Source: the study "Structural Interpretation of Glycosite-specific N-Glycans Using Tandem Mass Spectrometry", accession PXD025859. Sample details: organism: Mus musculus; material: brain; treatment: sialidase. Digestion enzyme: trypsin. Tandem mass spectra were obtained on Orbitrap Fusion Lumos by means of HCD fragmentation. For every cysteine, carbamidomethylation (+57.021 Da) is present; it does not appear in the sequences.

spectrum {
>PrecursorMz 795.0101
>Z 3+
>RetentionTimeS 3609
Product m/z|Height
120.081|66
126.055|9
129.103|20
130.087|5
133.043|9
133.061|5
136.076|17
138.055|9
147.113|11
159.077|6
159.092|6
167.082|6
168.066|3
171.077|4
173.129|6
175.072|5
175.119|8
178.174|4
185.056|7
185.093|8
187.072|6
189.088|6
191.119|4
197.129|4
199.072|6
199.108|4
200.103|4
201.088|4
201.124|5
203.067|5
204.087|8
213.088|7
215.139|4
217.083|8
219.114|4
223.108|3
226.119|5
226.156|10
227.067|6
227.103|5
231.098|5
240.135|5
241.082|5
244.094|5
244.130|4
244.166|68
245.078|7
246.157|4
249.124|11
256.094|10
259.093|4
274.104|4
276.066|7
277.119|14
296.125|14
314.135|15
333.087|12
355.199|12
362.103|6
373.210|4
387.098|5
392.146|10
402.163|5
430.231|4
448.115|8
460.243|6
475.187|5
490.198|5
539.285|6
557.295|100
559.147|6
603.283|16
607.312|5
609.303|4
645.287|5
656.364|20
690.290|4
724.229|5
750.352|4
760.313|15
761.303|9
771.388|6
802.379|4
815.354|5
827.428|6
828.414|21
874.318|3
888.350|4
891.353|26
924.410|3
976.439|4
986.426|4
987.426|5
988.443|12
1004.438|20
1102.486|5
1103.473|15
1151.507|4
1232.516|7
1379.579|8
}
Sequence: DSAQKDDMIFEDCGN(deam)VPSEPK
Probability correct: 99%
Not ruled out: none found
Molecular formula: C98H151N25O40S2
Precursor error: +3.9 ppm
Intensity explained: 75%
Backbone bonds with an ion: 18 of 20
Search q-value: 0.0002
Source protein: Sodium/potassium-transporting ATPase subunit beta-1 (Atp1b1, P14094)
Measured neutral mass: 2382.008 Da
Assigned peaks: 147.113 y1 | 244.166 y2 | 373.210 y3 | 460.243 y4 | 557.295 y5 | 656.364 y6 | 771.388 y7 | 828.414 y8 | 988.443 y9 | 1103.473 y10 | 1232.516 y11 | 1379.579 y12 | 690.290 y12 2+ | 203.067 b2 | 274.104 b3 | 402.163 b4 | 645.287 b6 | 760.313 b7 | 891.353 b8 | 1004.438 b9 | 1151.507 b10 | 129.103 y1-H2O | 130.087 y1-NH3 | 226.156 y2-H2O | 355.199 y3-H2O | 539.285 y5-H2O | 185.056 b2-H2O | 256.094 b3-H2O | 986.426 b9-H2O | 175.072 a2 | 976.439 a9 | 159.077 int SA | 167.082 int PS-H2O | 185.093 int PS | 189.088 int SE-CO | 197.129 int VP | 199.072 int SE-H2O | 199.108 int EP-CO | 200.103 int AQ | 217.083 int SE | 227.067 int ED-H2O | 227.103 int EP | 244.130 int KD | 245.078 int ED | 249.124 int FE-CO | 276.066 int DC | 277.119 int FE | 296.125 int PSE-H2O | 314.135 int PSE | 333.087 int DCG | 362.103 int DDM | 392.146 int FED | 448.115 int DCGN(deam) | 475.187 int DDMI | 490.198 int KDDM | 120.081 imm(F) | 133.043 imm(C(cam))